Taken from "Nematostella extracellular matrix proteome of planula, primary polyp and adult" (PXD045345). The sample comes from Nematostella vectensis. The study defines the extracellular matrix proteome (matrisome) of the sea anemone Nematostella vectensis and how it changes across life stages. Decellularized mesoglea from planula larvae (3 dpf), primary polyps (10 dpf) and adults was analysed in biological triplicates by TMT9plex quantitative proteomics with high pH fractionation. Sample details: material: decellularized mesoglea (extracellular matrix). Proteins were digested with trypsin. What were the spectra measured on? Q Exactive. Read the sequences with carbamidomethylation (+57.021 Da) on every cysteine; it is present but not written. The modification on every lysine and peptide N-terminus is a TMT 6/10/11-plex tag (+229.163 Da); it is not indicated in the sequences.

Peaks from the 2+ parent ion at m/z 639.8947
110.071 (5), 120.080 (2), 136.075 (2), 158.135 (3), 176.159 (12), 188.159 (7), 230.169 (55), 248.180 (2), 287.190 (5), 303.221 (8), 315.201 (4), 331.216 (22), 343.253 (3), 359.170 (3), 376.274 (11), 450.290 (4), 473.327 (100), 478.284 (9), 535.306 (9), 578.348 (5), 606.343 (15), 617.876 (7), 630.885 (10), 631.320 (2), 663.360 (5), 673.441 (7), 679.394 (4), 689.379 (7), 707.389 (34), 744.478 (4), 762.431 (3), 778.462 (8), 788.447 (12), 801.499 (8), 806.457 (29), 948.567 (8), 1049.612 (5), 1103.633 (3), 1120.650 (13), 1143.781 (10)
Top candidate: TFGATVPK (confident, 99%)
PTMs: only the fixed ones; Calculated monoisotopic mass: 1277.7749 Da; Error: -0.1 ppm; Bond coverage: 7 of 7; Protein match: Aldehyde dehydrogenase domain-containing protein (NEMVEDRAFT_v1g235302, A7SDD6); Residues: 530-537; Neutral mass: 1277.775 Da; Order taken from the database: none
Identified fragments: [(120.08, "imm. F"), (230.17, "intact tag"), (303.22, "a1"), (331.22, "b1"), (376.27, "y1"), (450.29, "a2"), (473.33, "y2"), (478.28, "b2"), (535.31, "b3"), (578.35, "a4"), (606.34, "b4"), (630.89, "parent-18^2"), (673.44, "y4"), (679.39, "a5"), (689.38, "b5-18"), (707.39, "b5"), (744.48, "y5"), (778.46, "a6"), (788.45, "b6-18"), (801.50, "y6"), (806.46, "b6"), (948.57, "y7")]